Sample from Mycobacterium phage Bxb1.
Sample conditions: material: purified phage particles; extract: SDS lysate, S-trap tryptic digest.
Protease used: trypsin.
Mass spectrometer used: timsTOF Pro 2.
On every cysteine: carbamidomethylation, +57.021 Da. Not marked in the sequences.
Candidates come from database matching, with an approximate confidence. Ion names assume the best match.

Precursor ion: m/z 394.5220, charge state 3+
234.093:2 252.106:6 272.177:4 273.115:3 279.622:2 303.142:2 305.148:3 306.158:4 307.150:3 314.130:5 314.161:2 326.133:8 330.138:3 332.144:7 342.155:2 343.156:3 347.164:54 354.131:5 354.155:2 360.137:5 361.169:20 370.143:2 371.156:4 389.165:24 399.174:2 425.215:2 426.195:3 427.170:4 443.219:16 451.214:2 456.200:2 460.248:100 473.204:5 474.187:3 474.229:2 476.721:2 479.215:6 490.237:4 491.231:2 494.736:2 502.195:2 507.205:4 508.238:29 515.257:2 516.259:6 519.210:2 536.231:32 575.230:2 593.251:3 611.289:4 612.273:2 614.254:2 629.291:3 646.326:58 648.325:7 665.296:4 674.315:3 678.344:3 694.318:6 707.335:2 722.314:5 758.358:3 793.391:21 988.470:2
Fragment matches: 234.09: b3-H2O, 252.11: b3, 273.12: y2-NH3, 330.14: y3-NH3, 332.14: int(HGH), 342.16: int(GHF), 347.16: y3, 361.17: a4, 371.16: b4-H2O, 389.17: b4, 443.22: y4-NH3, 460.25: y4, 508.24: a5, 536.23: b5, 646.33: y5, 694.32: a6, 722.31: b6, 793.39: y6
Candidate sequences:
- GHGHFWLGDR (prob. 99%)
Formula: C54H72N18O13 | Share of listed intensity explained: 73% | Bonds covered: 5 of 9 | Protein: Minor tail protein (25, Q9B096) | Location: 524-533 | Neutral mass: 1180.544 Da | Order not fixed by the main ion series: G1-G3, G8-R10